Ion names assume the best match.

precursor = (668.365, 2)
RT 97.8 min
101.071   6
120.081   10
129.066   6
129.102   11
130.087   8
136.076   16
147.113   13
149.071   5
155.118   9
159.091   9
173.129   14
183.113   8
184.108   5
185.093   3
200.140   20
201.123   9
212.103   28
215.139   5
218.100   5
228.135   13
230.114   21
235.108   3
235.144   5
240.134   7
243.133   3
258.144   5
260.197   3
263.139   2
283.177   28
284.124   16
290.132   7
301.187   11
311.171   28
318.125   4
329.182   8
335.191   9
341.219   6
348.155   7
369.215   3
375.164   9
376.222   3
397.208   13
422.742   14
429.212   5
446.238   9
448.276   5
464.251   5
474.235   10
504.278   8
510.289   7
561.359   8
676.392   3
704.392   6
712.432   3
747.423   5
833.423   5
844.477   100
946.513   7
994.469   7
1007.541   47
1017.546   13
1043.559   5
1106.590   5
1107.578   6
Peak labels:
147.113,y(1)
335.191,y(3)
448.276,y(4)
561.359,y(5)
676.392,y(6)
747.423,y(7)
844.477,y(8)
422.742,y(8)++
1007.541,y(9)
504.278,y(9)++
129.066,b(2)
230.114,b(3)
329.182,b(4)
129.102,y(1)-H2O
130.087,y(1)-NH3
212.103,b(3)-H2O
311.171,b(4)-H2O
474.235,b(5)-H2O
101.071,a(2)
301.187,a(4)
173.129,internal-TV-CO
183.113,internal-TV-H2O
201.123,internal-TV
235.144,internal-VY-CO
240.134,internal-GTV-H2O
258.144,internal-GTV
263.139,internal-VY
284.124,internal-PAD
397.208,internal-PADL
510.289,internal-PADLL
136.076,Imm-Y
Top hit: AGTVYPADLLSTK (firm, 99%)
Modified residues: none | Calculated mass: 1334.7082 Da | Matched intensity: 66% | Order not fixed by the main ion series: A1-G2, S11-T12

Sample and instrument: The sample was sourced from Homo sapiens. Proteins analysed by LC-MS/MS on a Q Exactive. Conditions of this sample: method: Q Exactive, LC-MS/MS. Fragmentation used: HCD.